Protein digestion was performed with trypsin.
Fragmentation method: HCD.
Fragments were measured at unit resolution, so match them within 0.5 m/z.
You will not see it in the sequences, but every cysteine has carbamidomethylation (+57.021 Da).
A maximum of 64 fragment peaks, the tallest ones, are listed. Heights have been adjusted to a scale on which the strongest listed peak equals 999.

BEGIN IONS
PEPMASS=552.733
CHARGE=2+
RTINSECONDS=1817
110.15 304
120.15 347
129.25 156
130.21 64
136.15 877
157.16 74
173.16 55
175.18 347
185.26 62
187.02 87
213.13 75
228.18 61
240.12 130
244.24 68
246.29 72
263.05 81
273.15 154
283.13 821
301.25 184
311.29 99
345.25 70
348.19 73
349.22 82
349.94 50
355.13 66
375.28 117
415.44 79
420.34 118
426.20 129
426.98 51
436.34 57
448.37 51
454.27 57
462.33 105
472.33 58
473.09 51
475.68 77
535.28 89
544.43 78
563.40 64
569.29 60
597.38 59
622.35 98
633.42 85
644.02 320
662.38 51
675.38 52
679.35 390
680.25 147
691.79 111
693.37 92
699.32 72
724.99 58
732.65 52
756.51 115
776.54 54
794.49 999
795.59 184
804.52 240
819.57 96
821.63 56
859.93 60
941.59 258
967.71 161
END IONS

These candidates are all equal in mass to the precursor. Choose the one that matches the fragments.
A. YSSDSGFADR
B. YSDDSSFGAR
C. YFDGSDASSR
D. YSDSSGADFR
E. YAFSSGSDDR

Option C, YFDGSDASSR. Matched b and y ions stand at 4 for A, 3 for B, 11 for C, 4 for D and 2 for E.

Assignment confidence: confident
Ions assigned: y1 (175.18), y3 (349.22), y4 (420.34), y5 (535.28), y6 (622.35), y7 (679.35), y8 (794.49), y9 (941.59), b2 (311.29), b3 (426.20), b7 (756.51), y1-18 (157.16), y2-18 (244.24), y7-17 (662.38), y8-18 (776.54), y9-18^2+ (462.33), a2 (283.13), F immonium (120.15), y7 isotope (680.25), y8 isotope (795.59)